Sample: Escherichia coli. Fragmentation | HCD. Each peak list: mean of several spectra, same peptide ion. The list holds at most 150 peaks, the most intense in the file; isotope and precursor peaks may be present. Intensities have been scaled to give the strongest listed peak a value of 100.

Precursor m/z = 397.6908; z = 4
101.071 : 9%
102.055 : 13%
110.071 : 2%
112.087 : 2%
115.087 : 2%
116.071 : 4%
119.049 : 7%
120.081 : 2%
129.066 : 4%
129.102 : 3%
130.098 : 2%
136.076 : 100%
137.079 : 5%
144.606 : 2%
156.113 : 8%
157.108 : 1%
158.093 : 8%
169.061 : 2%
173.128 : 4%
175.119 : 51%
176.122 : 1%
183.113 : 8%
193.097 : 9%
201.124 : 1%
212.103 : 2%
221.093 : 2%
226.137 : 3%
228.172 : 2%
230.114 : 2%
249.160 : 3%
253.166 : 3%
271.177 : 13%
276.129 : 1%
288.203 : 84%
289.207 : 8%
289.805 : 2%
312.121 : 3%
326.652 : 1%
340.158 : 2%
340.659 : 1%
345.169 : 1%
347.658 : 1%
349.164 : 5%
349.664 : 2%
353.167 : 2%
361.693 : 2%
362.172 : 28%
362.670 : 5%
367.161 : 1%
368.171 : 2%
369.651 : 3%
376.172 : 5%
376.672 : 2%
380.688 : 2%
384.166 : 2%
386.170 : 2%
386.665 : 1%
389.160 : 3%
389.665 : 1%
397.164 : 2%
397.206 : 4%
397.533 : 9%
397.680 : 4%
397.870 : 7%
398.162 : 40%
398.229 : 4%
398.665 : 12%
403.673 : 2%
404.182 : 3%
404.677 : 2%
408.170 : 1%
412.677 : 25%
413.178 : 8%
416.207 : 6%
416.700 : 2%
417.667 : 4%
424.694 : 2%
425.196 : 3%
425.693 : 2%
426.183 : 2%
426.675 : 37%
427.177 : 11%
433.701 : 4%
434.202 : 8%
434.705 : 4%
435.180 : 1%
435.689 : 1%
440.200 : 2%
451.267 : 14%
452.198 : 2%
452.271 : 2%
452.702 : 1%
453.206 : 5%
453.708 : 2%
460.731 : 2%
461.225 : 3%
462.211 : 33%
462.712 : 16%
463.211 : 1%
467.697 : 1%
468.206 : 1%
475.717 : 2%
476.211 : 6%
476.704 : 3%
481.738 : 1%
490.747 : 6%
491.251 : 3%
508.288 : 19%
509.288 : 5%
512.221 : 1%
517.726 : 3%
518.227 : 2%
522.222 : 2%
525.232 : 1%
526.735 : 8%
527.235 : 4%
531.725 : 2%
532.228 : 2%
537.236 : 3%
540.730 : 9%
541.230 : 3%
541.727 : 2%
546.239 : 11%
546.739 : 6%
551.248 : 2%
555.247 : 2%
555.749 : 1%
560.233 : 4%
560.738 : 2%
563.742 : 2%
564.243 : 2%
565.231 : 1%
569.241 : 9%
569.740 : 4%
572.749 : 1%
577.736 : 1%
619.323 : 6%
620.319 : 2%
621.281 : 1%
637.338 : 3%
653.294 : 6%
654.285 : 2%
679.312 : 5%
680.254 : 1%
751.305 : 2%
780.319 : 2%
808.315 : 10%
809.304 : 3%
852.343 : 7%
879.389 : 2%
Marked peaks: a(2) 101.07, imm. E 102.06, imm. R-NH3 112.09, b(2) 129.07, imm. Y 136.08, imm. Y 13C 137.08, y(2)^2 144.61, y(1)-H2O 157.11, y(1)-NH3 158.09, TV-CO internal 173.13, y(1) 175.12, y(1) 13C 176.12, TV-H2O internal 183.11, GY-CO internal 193.10, TV internal 201.12, b(3)-H2O 212.10, GY internal 221.09, y(3)^2 226.14, b(3) 230.11, y(2)-NH3 271.18, y(2) 288.20, y(2) 13C 289.21, y(3) 451.27, y(3) 13C 452.27, y(4) 508.29, y(4) 13C 509.29, y(5)-H2O 619.32, y(5)-H2O 13C 620.32, y(11)-H2O^2 621.28, b(9) 852.34
Peptide call: GATVELADGVEGYLR with a potassium ion in place of a proton (+37.956 Da) (unlocalised)
Match confidence: 99%
Protein's organism: Escherichia coli